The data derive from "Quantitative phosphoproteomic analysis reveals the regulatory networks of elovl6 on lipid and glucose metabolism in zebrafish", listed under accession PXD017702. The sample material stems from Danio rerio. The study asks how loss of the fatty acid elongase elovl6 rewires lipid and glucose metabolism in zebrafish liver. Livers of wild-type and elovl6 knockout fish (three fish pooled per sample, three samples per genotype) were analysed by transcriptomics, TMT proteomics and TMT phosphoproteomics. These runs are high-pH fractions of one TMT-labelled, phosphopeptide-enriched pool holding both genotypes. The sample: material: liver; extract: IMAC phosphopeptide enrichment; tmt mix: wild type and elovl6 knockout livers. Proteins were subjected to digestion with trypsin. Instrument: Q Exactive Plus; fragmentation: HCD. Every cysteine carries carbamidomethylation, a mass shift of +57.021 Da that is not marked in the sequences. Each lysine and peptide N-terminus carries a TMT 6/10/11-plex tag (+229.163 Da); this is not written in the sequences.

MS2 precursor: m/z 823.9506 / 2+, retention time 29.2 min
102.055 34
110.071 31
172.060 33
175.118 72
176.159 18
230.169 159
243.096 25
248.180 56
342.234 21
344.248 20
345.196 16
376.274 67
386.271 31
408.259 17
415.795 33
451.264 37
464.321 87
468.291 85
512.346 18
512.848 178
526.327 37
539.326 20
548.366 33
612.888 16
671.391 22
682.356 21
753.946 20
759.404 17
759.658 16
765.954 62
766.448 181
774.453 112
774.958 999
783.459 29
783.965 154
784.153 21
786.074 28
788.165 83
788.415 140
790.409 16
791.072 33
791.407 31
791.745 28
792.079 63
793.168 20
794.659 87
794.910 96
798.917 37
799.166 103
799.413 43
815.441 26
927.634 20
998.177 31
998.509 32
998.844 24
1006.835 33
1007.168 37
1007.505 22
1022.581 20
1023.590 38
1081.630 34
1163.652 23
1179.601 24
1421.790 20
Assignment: RAS(+79.97)SGNLLAPPVR - high
Modified residues: phosphorylation on S3
Chemical formula: C65[13C]4H121N21[15N]O22P
Cleavages seen: 5 of 12
Protein: Differentially expressed in FDCP 6 homolog isoform X1 (def6b, A0A8M1RMZ1)
Position in protein: 557-569
Organism: Danio rerio
Precursor neutral mass: 1645.887 Da
Residues the ladder does not order: A2-S3, S4-L8, P10-V12
Fragment assignments:
175.118 → y1
230.169 → tag ion
386.271 → b1
451.264 → y4-NH3
468.291 → y4
526.327 → b3-H3PO4
539.326 → y5
774.958 → prec-H3PO4^2
815.441 → prec-NH3^2
1023.590 → y10
1081.630 → b9-H3PO4
1163.652 → y12-H3PO4
1179.601 → b9